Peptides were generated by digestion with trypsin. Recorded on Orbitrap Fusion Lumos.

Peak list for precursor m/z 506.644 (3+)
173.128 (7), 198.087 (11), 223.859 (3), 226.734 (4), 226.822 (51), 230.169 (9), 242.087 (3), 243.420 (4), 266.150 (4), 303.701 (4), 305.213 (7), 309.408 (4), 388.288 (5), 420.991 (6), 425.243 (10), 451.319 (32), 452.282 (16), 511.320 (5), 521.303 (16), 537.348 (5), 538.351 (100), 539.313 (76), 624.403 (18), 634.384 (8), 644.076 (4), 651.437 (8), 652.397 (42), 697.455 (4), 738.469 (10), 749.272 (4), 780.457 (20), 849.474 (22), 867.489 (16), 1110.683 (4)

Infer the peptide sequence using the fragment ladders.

Given a precursor m/z of 506.644 and a charge of 3+, the neutral mass equals 1516.910 Da.

y-ion ladder, read starting at the C-terminus, from H2O plus a proton (19.018):
y1 451.319: +432.301 = K(+304.21)
y2 538.351: +87.032 = S
y3 651.437: +113.086 = L/I
y4 738.469: +87.032 = S
MH+ exceeds the last y ion by 779.45, corresponding to a gap of unknown composition

b series, N-terminal residue first, counted from a proton (1.007):
b1 452.282: +451.275 = F with the terminal +304.21
b2 539.313: +87.031 = S
b3 652.397: +113.084 = L/I
b4 780.457: +128.060 = Q
b5 867.489: +87.032 = S
Mass difference, last b ion to MH+ minus H2O: 632.42 = a gap of unknown composition

The peptide matched here is [TMTpro]-FSIQSISK[TMTpro]; its mass is calculated as 1516.911 Da. Telling L from I takes more than these masses.

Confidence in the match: 99%
Peak annotations:
305.213: tag ion
451.319: y1
452.282: b1
511.320: a2
521.303: b2-H2O
538.351: y2
539.313: b2
624.403: a3
634.384: b3-H2O
651.437: y3
652.397: b3
738.469: y4
780.457: b4
849.474: b5-H2O
867.489: b5